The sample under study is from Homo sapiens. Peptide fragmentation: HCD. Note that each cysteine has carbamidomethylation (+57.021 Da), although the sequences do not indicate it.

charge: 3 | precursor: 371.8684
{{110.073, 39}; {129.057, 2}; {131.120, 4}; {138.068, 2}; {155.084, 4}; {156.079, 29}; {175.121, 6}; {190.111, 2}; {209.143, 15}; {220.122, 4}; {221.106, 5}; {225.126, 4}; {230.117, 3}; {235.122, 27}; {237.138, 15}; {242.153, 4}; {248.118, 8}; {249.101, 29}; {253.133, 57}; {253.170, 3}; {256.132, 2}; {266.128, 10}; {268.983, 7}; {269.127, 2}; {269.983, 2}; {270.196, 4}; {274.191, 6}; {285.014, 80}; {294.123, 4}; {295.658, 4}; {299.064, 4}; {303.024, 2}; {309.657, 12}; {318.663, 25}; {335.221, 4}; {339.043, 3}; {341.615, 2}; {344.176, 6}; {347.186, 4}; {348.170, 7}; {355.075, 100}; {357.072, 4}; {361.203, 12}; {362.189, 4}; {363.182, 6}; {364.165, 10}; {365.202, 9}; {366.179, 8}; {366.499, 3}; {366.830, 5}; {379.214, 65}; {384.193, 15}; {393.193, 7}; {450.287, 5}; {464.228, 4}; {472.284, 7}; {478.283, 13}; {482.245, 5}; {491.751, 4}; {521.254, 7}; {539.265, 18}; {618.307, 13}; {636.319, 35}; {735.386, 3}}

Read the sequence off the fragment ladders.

For the precursor at m/z 371.8684 in charge state 3+, the neutral mass is 1112.583 Da.

y ions: C-terminus first, starting mass water plus a proton (19.018):
y1 156.079: +137.061 = H
y2 253.133: +97.054 = P
y4 482.245: +229.112 = possibly Q + T
y5 539.265: +57.020 = G
y6 636.319: +97.054 = P
y7 735.386: +99.067 = V
Step from the last y ion to MH+: 378.20 = a gap, left open

From a start of one proton (1.007), the b ions read from the N-terminal end:
b2 242.153: +241.146 = possibly L/I + Q
b3 379.214: +137.061 = H
b4 478.283: +99.069 = V

The steps fix <gap 241.146>HVPG<gap 229.112>PH, where a mass stands for residues that they leave open.

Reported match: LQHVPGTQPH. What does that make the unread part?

LQ weighs 241.143, for the gap of 241.146.
TQ weighs 229.106, for the gap of 229.112.
Whole peptide: calculated 1112.573 Da, measured 1112.583.

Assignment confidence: secure
Identified fragments: imm. H (110.073); y1-H2O+ (138.068); int. PG (155.084); y1+ (156.079); b3++ (190.111); int. HV-CO (209.143); b2-NH3+ (225.126); int. TQ (230.117); y2-H2O+ (235.122); int. HV (237.138); b2+ (242.153); y2+ (253.133); int. PGT (256.132); int. QH (266.128); y6-H2O++ (309.657); y6++ (318.663); b3-H2O+ (361.203); b3-NH3+ (362.189); y3-H2O+ (363.182); y3-NH3+ (364.165); b3+ (379.214); int. PGTQ (384.193); a4+ (450.287); y4-H2O+ (464.228); b4+ (478.283); y4+ (482.245); y9-H2O++ (491.751); y5-H2O+ (521.254); y5+ (539.265); y6-H2O+ (618.307); y6+ (636.319); y7+ (735.386)